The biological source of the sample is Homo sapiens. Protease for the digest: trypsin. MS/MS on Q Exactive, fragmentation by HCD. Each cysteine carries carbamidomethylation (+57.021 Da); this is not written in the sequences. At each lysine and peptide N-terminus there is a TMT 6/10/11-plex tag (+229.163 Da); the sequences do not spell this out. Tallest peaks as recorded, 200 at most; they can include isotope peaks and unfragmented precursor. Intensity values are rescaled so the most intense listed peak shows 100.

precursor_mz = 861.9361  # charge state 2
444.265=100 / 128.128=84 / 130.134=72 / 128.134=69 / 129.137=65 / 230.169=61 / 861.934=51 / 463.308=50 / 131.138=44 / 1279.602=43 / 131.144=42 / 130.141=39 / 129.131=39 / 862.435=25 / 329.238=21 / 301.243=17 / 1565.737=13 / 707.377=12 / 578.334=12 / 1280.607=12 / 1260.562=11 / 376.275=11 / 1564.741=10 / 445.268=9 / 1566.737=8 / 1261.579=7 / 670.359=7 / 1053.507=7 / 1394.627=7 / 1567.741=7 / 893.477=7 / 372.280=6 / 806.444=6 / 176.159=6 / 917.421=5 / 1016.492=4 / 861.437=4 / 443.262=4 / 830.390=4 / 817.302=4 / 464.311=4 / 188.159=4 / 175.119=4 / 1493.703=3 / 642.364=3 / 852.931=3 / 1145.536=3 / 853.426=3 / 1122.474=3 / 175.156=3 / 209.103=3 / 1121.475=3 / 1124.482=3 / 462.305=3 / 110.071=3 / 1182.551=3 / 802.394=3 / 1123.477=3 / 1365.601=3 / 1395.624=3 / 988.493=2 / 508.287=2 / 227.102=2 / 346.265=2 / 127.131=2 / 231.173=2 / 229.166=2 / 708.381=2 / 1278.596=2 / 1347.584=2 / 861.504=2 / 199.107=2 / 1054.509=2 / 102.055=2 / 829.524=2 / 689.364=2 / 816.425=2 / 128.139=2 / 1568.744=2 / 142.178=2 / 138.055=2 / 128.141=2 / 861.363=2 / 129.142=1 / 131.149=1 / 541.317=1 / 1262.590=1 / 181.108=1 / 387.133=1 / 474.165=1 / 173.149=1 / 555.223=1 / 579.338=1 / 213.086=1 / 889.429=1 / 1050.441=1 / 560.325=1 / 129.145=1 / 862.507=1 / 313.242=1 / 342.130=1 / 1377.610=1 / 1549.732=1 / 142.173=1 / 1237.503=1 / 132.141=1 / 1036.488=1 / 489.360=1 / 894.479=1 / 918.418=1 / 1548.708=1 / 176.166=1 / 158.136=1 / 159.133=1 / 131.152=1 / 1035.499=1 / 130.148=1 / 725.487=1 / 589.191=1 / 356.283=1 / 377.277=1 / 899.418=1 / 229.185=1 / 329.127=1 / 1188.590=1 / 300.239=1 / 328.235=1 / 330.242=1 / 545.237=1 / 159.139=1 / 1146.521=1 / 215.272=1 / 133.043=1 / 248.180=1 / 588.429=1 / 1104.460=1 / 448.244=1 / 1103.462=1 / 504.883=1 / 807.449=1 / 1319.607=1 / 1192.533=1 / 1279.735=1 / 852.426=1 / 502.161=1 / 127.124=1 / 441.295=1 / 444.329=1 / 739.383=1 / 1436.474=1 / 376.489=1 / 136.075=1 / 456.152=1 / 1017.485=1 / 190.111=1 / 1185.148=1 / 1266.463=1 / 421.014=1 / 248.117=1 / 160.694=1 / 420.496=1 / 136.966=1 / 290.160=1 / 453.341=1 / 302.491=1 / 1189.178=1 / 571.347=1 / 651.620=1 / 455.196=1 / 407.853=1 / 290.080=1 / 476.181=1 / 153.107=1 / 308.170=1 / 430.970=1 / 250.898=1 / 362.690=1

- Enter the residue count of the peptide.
  It contains 11 residues.

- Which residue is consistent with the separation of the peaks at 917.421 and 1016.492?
  Gap 99.071: valine (V), residue mass 99.068.

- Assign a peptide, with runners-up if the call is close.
  VDPECSVEDSK (99%)

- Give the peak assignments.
  m/z 102.06: E immonium
m/z 127.12: tag reporter
m/z 127.13: tag reporter
m/z 128.13: tag reporter
m/z 128.13: tag reporter
m/z 128.14: tag reporter
m/z 128.14: tag reporter
m/z 129.13: tag reporter
m/z 129.14: tag reporter
m/z 129.14: tag reporter
m/z 129.15: tag reporter
m/z 130.13: tag reporter
m/z 130.14: tag reporter
m/z 130.15: tag reporter
m/z 131.14: tag reporter
m/z 131.14: tag reporter
m/z 131.15: tag reporter
m/z 131.15: tag reporter
m/z 133.04: C(cam) immonium
m/z 199.11: internal-PE-CO
m/z 213.09: internal-DP
m/z 227.10: internal-PE
m/z 230.17: intact tag
m/z 231.17: intact tag 13C
m/z 290.08: internal-EC
m/z 301.24: a1
m/z 329.24: b1
m/z 330.24: b1 13C
m/z 342.13: internal-DPE
m/z 376.28: y1
m/z 377.28: y1 13C
m/z 387.13: internal-PEC
m/z 444.27: b2
m/z 445.27: b2 13C
m/z 463.31: y2
m/z 464.31: y2 13C
m/z 474.17: internal-PECS
m/z 476.18: internal-ECSV
m/z 502.16: internal-DPEC
m/z 541.32: b3
m/z 560.33: y3-H2O
m/z 578.33: y3
m/z 579.34: y3 13C
m/z 642.36: a4
m/z 670.36: b4
m/z 689.36: y4-H2O
m/z 707.38: y4
m/z 708.38: y4 13C
m/z 802.39: a5
m/z 806.44: y5
m/z 807.45: y5 13C
m/z 830.39: b5
m/z 852.93: precursor-H2O²⁺
m/z 853.43: precursor-H2O²⁺ 13C
m/z 861.93: precursor²⁺
m/z 862.44: precursor²⁺ 13C
m/z 889.43: a6
m/z 893.48: y6
m/z 894.48: y6 13C
m/z 899.42: b6-H2O
m/z 917.42: b6
m/z 918.42: b6 13C
m/z 988.49: a7
m/z 1016.49: b7
m/z 1035.50: y7-H2O
m/z 1036.49: y7-NH3
m/z 1053.51: y7
m/z 1054.51: y7 13C
m/z 1145.54: b8
m/z 1182.55: y8
m/z 1260.56: b9
m/z 1279.60: y9
m/z 1280.61: y9 13C
m/z 1347.58: b10
m/z 1377.61: y10-NH3
m/z 1394.63: y10
m/z 1395.62: y10 13C

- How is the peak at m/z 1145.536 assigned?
  Ion: b8. m/z: 1145.536. Corresponds to the first 8 residues (VDPECSVE), charge 1+.

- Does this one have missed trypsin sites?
  None present.

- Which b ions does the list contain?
  b1, b2, b3, b4, b5, b6, b7, b8, b9 and b10.

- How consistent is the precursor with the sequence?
  That is an error of +1.7 ppm, since the calculated m/z is 861.9347.